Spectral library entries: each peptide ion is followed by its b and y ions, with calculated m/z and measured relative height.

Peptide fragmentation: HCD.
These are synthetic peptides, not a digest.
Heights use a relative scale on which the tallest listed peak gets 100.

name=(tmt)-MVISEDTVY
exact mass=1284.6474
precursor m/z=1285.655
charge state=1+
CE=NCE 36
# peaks
361.211,98 = b1
460.279,100 = b2
573.363,43 = b3
660.395,19 = b4
789.438,14 = b5
904.465,60 = b6
1005.512,15 = b7
$$$$

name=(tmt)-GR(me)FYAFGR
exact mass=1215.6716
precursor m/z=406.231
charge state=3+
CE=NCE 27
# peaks
175.119,36 = y1
190.108,4 = y3(2+)
225.627,4 = y4(2+)
229.158,38 = b2(2+)
232.140,14 = y2
287.192,7 = b1
302.692,9 = b3(2+)
307.158,4 = y5(2+)
379.209,55 = y3
380.692,7 = y6(2+)
384.224,10 = b4(2+)
419.742,47 = b5(2+)
450.246,100 = y4
465.751,2 = y7(2+)
493.276,49 = b6(2+)
521.787,75 = b7(2+)
613.309,35 = y5
760.378,16 = y6
838.477,4 = b5
$$$$

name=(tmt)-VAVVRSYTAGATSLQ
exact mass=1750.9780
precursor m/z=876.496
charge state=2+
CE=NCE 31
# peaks
147.076,67 = y1
260.160,34 = y2
329.239,40 = b1
347.193,7 = y3
400.276,18 = b2
448.240,7 = y4
499.344,14 = b3
502.808,3 = b7(2+)
519.277,1 = y5
553.332,4 = b8(2+)
576.299,3 = y6
588.851,7 = b9(2+)
598.413,6 = b4
617.361,8 = b10(2+)
647.336,2 = y7
652.880,20 = b11(2+)
703.404,43 = b12(2+)
746.920,100 = b13(2+)
748.384,2 = y8
754.514,4 = b5
803.462,55 = b14(2+)
841.546,1 = b6
1004.609,2 = b7
1105.657,3 = b8
1154.580,2 = y11
1176.694,4 = b9
1233.715,2 = b10
1253.648,4 = y12
1304.752,5 = b11
1352.717,3 = y13
1405.800,3 = b12
1423.754,8 = y14
1492.832,3 = b13
1605.916,1 = b14
$$$$

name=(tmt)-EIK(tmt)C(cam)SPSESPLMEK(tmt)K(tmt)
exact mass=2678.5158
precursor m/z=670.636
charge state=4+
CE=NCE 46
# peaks
359.213,100 = b1
367.270,13 = y2(2+)
376.276,75 = y1
415.281,20 = b3(2+)
431.792,4 = y3(2+)
472.297,45 = b2
495.296,27 = b4(2+)
497.312,15 = y4(2+)
535.309,2 = y10(3+)
538.812,38 = b5(2+)
553.854,4 = y5(2+)
587.339,4 = b6(2+)
602.380,21 = y6(2+)
630.855,22 = b7(2+)
645.896,11 = y7(2+)
695.376,38 = b8(2+)
710.418,5 = y8(2+)
733.534,17 = y2
738.892,28 = b9(2+)
753.934,5 = y9(2+)
774.444,3 = y14(3+)
787.418,5 = b10(2+)
802.460,10 = y10(2+)
829.555,8 = b3
843.960,7 = b11(2+)
862.576,13 = y3
989.585,6 = b4
993.617,14 = y4
1076.617,7 = b5
1203.754,11 = y6
1260.702,2 = b7
1290.786,5 = y7
1389.745,5 = b8
1476.777,2 = b9
1506.860,2 = y9
$$$$